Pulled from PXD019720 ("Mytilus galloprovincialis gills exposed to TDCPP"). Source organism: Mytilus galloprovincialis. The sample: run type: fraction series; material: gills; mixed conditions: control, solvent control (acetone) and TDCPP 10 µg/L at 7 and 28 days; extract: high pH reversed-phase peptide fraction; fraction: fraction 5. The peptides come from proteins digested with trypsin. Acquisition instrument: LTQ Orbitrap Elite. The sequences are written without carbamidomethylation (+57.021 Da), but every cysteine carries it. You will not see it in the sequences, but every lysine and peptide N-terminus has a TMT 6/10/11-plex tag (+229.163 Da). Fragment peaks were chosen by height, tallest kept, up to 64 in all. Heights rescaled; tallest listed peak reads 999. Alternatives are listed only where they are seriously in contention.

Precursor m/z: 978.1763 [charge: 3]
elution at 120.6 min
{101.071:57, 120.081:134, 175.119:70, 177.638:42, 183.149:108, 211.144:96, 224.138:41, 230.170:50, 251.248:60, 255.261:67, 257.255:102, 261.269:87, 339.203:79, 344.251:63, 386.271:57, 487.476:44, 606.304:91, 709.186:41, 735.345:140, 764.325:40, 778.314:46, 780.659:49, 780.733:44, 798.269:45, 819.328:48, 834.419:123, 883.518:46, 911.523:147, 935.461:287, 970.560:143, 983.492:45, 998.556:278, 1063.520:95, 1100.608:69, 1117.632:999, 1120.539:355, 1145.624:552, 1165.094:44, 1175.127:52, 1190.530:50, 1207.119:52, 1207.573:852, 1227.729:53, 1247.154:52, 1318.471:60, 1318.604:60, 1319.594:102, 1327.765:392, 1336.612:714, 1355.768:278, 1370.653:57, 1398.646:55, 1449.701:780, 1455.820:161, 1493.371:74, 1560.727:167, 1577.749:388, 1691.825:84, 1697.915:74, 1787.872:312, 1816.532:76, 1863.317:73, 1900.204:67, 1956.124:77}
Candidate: RPAQTQSFPLQLESGQTVECTVAR
Assignment confidence: 99%
Other possibilities: none found
Share of listed intensity explained: 79%; Backbone bonds with an ion: 15 of 23; Species: Mytilus galloprovincialis; Residues whose order the peaks leave open: P2-Q6, P9-L10, C20-A23
Assignments: y1 (175.119); y5 (606.304); y6 (735.345); y7 (834.419); y8 (935.461); y9 (1063.520); y10 (1120.539); y11 (1207.573); y12 (1336.612); y13 (1449.701); y14 (1577.749); y16 (1787.872); b1 (386.271); b6 (911.523); b7 (998.556); b8 (1145.624); b10 (1355.768); y12-18 (1318.604); y12-17 (1319.594); y14-17 (1560.727); a7 (970.560); a8 (1117.632); a10 (1327.765); PL-28 internal (183.149); PL internal (211.144); PLQ internal (339.203); immonium Q (101.071); immonium F (120.081); whole tag (230.170)